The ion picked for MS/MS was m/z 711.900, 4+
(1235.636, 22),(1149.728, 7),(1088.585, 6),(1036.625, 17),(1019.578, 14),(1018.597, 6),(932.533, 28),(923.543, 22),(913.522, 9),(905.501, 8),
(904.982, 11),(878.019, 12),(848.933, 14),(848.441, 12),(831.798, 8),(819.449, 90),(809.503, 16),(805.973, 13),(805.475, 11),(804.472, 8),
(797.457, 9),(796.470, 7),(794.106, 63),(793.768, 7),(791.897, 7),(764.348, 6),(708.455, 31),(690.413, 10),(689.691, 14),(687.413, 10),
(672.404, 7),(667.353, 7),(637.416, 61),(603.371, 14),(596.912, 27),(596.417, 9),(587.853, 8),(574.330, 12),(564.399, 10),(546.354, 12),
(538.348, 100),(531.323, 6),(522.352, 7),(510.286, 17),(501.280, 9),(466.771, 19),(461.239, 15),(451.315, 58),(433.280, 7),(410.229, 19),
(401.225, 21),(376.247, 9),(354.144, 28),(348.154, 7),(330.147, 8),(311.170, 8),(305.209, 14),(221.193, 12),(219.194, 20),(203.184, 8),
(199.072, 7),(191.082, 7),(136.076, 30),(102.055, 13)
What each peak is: 451.315 = y1; 538.348 = y2; 637.416 = y3; 708.455 = y4; 809.503 = y5; 923.543 = y6; 1036.625 = y7; 1149.728 = y8; 805.475 = y12++; 913.522 = y14++; 376.247 = b1; 546.354 = b3; 603.371 = b4; 690.413 = b5; 819.449 = b6; 932.533 = b7; 1019.578 = b8; 1235.636 = b10; 796.470 = y12-H2O++; 672.404 = b5-H2O; 1088.585 = b9-H2O; 348.154 = int PSY; 461.239 = int PSYI; 102.055 = imm E; 136.076 = imm Y; 305.209 = cleaved tag; 805.973 = y12++ iso1
Top hit: (itraq8)-AGLGSEISSEPSYIILNTAVSK(itraq8), 0.99
Modified residues: an iTRAQ 8-plex tag on the N-terminus and an iTRAQ 8-plex tag on K22
Calculated monoisotopic mass: 2843.5742 Da
Explained intensity: 58%
Bond coverage: 16 of 21
From protein: GH16 domain-containing protein (PTTT1_LOCUS49510, A0A8J9X6W1)
Position in protein: 422-443
Observed mass: 2843.571 Da
Order taken from the database: G2-L3, S9-E10, P11-I14

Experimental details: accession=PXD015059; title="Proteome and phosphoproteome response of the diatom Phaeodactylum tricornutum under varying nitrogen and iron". Sample: Phaeodactylum tricornutum. Conditions of this sample: material: cells. Digestion: trypsin. The mass spectrometer used for acquisition was LTQ Orbitrap Velos.